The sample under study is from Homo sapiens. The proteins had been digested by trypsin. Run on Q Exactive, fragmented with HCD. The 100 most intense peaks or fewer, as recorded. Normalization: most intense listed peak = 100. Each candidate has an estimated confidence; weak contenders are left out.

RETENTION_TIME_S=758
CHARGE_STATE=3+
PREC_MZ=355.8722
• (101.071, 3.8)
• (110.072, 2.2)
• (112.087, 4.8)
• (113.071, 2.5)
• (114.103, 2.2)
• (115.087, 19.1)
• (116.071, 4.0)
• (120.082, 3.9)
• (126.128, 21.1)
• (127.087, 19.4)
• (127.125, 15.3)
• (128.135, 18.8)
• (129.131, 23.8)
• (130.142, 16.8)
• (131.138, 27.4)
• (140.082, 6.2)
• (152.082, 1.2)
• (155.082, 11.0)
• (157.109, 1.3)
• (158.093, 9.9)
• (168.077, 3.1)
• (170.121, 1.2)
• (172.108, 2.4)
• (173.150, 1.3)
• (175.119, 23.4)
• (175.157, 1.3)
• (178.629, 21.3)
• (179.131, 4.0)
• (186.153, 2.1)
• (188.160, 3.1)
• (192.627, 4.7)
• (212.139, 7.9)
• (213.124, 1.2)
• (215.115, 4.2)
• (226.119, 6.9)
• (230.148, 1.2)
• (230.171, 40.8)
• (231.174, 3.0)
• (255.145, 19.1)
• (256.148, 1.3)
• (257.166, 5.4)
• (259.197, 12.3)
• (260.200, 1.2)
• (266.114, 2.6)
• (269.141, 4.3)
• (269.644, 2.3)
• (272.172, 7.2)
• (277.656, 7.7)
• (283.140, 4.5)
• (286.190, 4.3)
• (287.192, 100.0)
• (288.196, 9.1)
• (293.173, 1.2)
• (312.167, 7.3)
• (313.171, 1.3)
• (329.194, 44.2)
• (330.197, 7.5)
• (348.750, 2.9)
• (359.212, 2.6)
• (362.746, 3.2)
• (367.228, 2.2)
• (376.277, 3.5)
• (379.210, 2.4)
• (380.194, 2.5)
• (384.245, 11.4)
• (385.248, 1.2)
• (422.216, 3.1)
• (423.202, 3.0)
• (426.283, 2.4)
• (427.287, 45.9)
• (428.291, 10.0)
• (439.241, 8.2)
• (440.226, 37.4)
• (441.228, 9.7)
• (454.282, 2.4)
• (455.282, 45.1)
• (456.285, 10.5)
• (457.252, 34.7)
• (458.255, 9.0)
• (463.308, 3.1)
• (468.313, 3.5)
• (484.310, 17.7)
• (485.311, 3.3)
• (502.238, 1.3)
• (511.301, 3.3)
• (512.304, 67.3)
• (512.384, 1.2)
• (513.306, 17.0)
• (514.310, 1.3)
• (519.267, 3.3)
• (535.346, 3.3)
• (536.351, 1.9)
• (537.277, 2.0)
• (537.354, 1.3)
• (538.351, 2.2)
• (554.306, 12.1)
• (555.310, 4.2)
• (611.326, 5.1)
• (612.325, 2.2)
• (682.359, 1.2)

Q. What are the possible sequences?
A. [+229.1629]-GPAGPQGPR
Posterior probability: 0.99

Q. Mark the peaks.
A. immonium Q 101.071, immonium R-NH3 112.087, reporter ion 126.128, int GP-CO 127.087, reporter ion 127.125, reporter ion 128.135, reporter ion 129.131, reporter ion 130.142, reporter ion 131.138, int GP 155.082, y1-H2O 157.109, y1-NH3 158.093, y1 175.119, int PQ 226.119, tag ion 230.171, tag ion 13C 231.174, y2-NH3 255.145, y2-NH3 13C 256.148, a1 259.197, a1 13C 260.200, y5-NH3++ 269.141, y5-NH3++ 13C 269.644, y2 272.172, y5++ 277.656, int GPQ 283.140, b1 287.192, b1 13C 288.196, y3-NH3 312.167, y3-NH3 13C 313.171, y3 329.194, y3 13C 330.197, int PQGP 380.194, b2 384.245, b2 13C 385.248, a3 427.287, a3 13C 428.291, y4-H2O 439.241, y4-NH3 440.226, y4-NH3 13C 441.228, b3 455.282, b3 13C 456.285, y4 457.252, y4 13C 458.255, a4 484.310, a4 13C 485.311, b4 512.304, b4 13C 513.306, b4 13C2 514.310, y5-NH3 537.277, y5 554.306, y5 13C 555.310, y6 611.326, y6 13C 612.325, y7 682.359

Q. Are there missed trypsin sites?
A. None were missed.

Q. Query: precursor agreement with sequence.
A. Calculated m/z: 355.8716; error: +1.7 ppm.

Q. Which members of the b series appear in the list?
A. b1, b2, b3 and b4.

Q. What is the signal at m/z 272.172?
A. m/z 272.172, ion y2, the last 2 residues (PR), charge 1+.